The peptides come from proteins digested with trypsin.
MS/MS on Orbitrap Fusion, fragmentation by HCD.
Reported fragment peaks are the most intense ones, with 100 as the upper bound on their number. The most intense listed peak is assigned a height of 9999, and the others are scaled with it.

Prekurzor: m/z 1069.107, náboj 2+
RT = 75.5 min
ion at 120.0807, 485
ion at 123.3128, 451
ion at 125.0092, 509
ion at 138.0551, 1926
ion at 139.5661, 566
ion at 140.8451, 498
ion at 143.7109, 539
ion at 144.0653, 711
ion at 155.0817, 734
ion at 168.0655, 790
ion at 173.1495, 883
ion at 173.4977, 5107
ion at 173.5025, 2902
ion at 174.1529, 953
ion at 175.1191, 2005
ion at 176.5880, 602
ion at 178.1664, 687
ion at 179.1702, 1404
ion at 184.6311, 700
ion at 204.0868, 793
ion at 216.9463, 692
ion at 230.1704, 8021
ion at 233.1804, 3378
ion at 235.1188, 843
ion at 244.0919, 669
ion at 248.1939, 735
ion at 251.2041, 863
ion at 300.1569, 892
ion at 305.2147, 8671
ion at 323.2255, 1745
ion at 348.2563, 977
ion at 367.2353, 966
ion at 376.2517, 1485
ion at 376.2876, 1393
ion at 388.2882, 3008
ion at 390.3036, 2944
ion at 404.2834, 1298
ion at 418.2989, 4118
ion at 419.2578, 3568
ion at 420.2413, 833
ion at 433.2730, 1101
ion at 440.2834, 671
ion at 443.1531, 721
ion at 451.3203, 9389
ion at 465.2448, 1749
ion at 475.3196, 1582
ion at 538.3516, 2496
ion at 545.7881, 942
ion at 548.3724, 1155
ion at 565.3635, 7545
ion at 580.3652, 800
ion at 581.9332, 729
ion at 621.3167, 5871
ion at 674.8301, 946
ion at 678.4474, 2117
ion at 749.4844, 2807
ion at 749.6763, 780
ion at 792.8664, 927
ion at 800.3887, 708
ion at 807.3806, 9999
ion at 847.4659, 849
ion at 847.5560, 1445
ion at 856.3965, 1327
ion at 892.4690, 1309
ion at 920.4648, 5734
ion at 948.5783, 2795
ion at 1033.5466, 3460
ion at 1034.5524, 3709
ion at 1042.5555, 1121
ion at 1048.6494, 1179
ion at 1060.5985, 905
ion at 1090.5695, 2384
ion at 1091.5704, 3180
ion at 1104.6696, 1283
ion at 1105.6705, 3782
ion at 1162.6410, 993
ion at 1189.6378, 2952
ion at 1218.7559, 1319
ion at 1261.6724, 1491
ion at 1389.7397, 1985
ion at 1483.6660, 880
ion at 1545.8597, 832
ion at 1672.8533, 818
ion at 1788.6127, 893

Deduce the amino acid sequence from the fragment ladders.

The neutral mass of the precursor (m/z 1069.107, 2+) is 2136.199 Da.

y ladder as read from the C-terminus, with water plus a proton (19.018) as the base:
y1 451.3203: +432.3025 = K(+304.21)
y2 565.3635: +114.0432 = N
y3 678.4474: +113.0839 = L/I
y4 749.4844: +71.0370 = A
y6 948.5783: +199.0939 = tentatively A + Q, order unknown
y? 1104.6696: +156.0913 = tentatively R, or G + V, order unknown
MH+ - last y ion: 1032.54 = a gap, left open

b-ion series, N-terminus onward, starting at 1.007 (a proton):
b1 419.2578: +418.2505 = N with the terminal +304.21
b3 621.3167: +202.0589 = tentatively A + M, or D + S, order unknown
b? 807.3806: +186.0639 = tentatively W, or A + D, or E + G, order unknown
b? 920.4648: +113.0842 = L/I
b? 1033.5466: +113.0818 = L/I
b? 1090.5695: +57.0229 = G
b? 1189.6378: +99.0683 = V

Combined: [TMTpro]-N[gap 202.0589][gap 186.0639]LLGV[gap 199.0939]ALNK[TMTpro]. These steps give only the mass of each gap. Leu and Ile weigh the same, so both are written L.

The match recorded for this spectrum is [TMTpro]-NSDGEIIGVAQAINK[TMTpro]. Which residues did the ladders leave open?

SD accounts for the 202.0589 gap (calc. 202.059).
GE accounts for the 186.0639 gap (calc. 186.064).
AQ accounts for the 199.0939 gap (calc. 199.096).
Calculated mass 2136.204 Da; observed 2136.199 Da.

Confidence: 99%
Annotation: 300.1569 -> GEI internal; 305.2147 -> whole tag; 419.2578 -> b1; 451.3203 -> y1; 565.3635 -> y2; 621.3167 -> b3; 678.4474 -> y3; 749.4844 -> y4; 807.3806 -> b5; 892.4690 -> a6; 920.4648 -> b6; 948.5783 -> y6; 1033.5466 -> b7; 1034.5524 -> b7 M+1; 1060.5985 -> precursor-17^2; 1090.5695 -> b8; 1091.5704 -> b8 M+1; 1104.6696 -> y8; 1189.6378 -> b9